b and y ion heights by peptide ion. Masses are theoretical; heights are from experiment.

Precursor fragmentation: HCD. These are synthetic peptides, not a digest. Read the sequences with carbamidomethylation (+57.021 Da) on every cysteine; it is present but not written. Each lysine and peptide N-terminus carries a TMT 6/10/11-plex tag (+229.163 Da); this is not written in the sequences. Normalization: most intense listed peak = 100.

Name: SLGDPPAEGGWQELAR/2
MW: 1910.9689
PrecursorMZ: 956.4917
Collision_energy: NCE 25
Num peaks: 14
175.119 2 y1
317.202 2 b1
359.240 1 y3
430.286 3 b2
487.308 2 b3
602.335 100 b4
655.828 3 y12^2
699.387 1 b5
867.477 1 b7
916.464 4 y8
996.520 2 b8
1116.543 1 y10
1213.596 2 y11
1310.649 76 y12

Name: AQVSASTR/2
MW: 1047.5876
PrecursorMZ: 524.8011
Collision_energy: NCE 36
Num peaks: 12
175.119 100 y1
276.167 6 y2
301.207 44 b1
429.266 39 b2
521.268 21 y5
528.334 38 b3
615.366 46 b4
620.336 26 y6
686.403 54 b5
748.395 49 y7
773.435 44 b6
874.483 26 b7

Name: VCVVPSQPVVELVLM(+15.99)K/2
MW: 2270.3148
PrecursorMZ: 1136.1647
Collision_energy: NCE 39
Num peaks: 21
329.239 31 b1
376.276 23 y1
489.269 89 b2
523.311 5 y2
588.338 100 b3
636.395 6 y3
687.406 96 b4
735.464 2 y4
848.548 2 y5
871.491 8 b6
977.590 3 y6
999.549 26 b7
1076.659 2 y7
1195.671 4 b9
1272.780 3 y9
1294.739 3 b10
1423.782 6 b11
1536.866 3 b12
1584.923 4 y12
1635.934 2 b13
1749.018 1 b14

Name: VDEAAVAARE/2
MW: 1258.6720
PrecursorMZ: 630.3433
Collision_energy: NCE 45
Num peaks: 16
148.060 2 y1
304.162 9 y2
329.239 18 b1
375.199 6 y3
444.266 41 b2
446.236 11 y4
545.304 16 y5
573.308 34 b3
616.341 16 y6
644.345 61 b4
687.378 51 y7
715.382 100 b5
814.451 28 b6
816.421 30 y8
885.488 8 b7
931.448 13 y9

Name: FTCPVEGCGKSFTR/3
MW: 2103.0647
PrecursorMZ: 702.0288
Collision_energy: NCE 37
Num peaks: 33
175.119 43 y1
276.167 5 y2
377.239 39 b1
423.235 6 y3
434.266 5 y5^2
462.777 6 y6^2
478.286 35 b2
510.267 9 y4
542.792 5 y7^2
571.303 59 y8^2
635.824 10 y9^2
638.317 100 b3
685.358 2 y10^2
733.885 56 y11^2
735.370 5 b4
797.910 9 b10^2
813.900 29 y12^2
834.438 22 b5
841.426 10 b11^2
864.424 43 y13^2
914.960 6 b12^2
924.546 8 y6
963.481 22 b6
965.484 27 b13^2
1020.502 5 b7
1084.577 5 y7
1141.599 27 y8
1237.554 3 b9
1270.641 22 y9
1369.710 7 y10
1466.762 32 y11
1626.793 3 y12
1727.841 3 y13

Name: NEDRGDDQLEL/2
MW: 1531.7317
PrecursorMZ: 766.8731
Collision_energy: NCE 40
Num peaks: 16
132.102 4 y1
261.145 1 y2
344.213 9 b1
401.206 2 b5^2
458.720 33 b6^2
473.256 12 b2
516.233 100 b7^2
580.263 21 b8^2
588.283 24 b3
636.805 6 b9^2
701.326 6 b10^2
916.432 2 b6
945.464 5 y8
1031.459 9 b7
1060.491 3 y9
1159.518 3 b8

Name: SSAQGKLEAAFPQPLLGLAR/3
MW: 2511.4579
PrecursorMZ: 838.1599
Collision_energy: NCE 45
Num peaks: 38
175.119 66 y1
246.156 10 y2
317.202 32 b1
359.240 5 y3
404.234 36 b2
416.262 23 y4
434.274 1 y8^2
475.271 33 b3
509.308 45 b6^2
529.346 20 y5
556.335 1 y10^2
565.850 26 b7^2
603.330 34 b4
630.372 100 b8^2
642.430 7 y6
660.351 19 b5
665.890 82 b9^2
701.409 88 b10^2
739.482 64 y7
774.943 37 b11^2
823.469 2 b12^2
867.541 9 y8
887.499 10 b13^2
955.575 3 y16^2
964.594 73 y9
1017.609 8 b6
1019.604 2 y17^2
1077.620 4 b17^2
1111.662 23 y10
1130.693 5 b7
1182.699 19 y11
1253.736 31 y12
1259.736 11 b8
1330.773 6 b9
1382.779 15 y13
1401.810 4 b10
1495.863 12 y14
1548.879 2 b11

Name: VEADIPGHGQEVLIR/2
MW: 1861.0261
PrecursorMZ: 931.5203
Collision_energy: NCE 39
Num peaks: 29
175.119 17 y1
288.203 3 y2
329.239 23 b1
401.287 4 y3
458.281 24 b2
476.272 2 y8^2
500.355 12 y4
524.785 4 b8^2
529.318 7 b3
553.296 7 b9^2
617.325 7 b10^2
629.398 2 y5
644.345 100 b4
681.846 15 b11^2
731.380 7 b12^2
757.429 23 b5
787.922 3 b13^2
814.478 8 y7
854.482 1 b6
911.504 5 b7
951.537 4 y8
1008.559 5 y9
1048.562 2 b8
1105.611 39 y10
1218.695 28 y11
1333.722 4 y12
1404.759 5 y13
1533.802 5 y14
1687.922 2 b14

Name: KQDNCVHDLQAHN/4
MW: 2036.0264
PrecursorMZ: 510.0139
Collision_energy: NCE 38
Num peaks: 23
133.061 11 y1
270.120 18 y2
294.218 5 b1^2
341.157 6 y3
358.247 7 b2^2
415.760 34 b3^2
417.696 5 y7^2
447.576 17 b7^3
469.215 2 y4
472.782 40 b4^2
485.919 100 b8^3
523.613 24 b9^3
552.797 63 b5^2
566.300 28 b10^3
582.299 7 y5
589.979 9 b11^3
602.331 35 b6^2
670.861 5 b7^2
697.326 8 y6
728.374 18 b8^2
784.916 7 b9^2
834.385 5 y7
848.946 3 b10^2

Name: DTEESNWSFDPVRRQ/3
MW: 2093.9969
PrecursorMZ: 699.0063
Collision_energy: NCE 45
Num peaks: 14
147.076 2 y1
230.143 2 y3^2
279.677 3 y4^2
303.178 16 y2
328.204 100 y5^2
345.197 25 b1
446.245 16 b2
459.279 2 y3
558.347 1 y4
575.287 30 b3
655.400 26 y5
704.330 25 b4
791.362 14 b5
905.405 13 b6

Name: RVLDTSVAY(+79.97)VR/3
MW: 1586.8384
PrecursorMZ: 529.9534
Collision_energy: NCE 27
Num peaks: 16
175.119 7 y1
299.716 2 b3^2
344.165 2 y5^2
357.229 100 b4^2
407.753 8 b5^2
451.269 9 b6^2
500.803 11 b7^2
517.217 4 y3
536.322 12 b8^2
588.254 15 y4
657.836 10 b9^2
687.323 4 y5
707.371 5 b10^2
774.355 4 y6
875.402 22 y7
901.530 1 b6

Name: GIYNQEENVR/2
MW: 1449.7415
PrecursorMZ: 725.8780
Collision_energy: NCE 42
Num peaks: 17
175.119 100 y1
274.187 20 y2
287.192 80 b1
388.230 44 y3
400.276 90 b2
517.273 37 y4
563.339 58 b3
646.315 10 y5
677.382 54 b4
774.374 9 y6
805.441 32 b5
888.417 14 y7
934.483 19 b6
1051.480 19 y8
1063.526 11 b7
1164.564 4 y9
1177.569 10 b8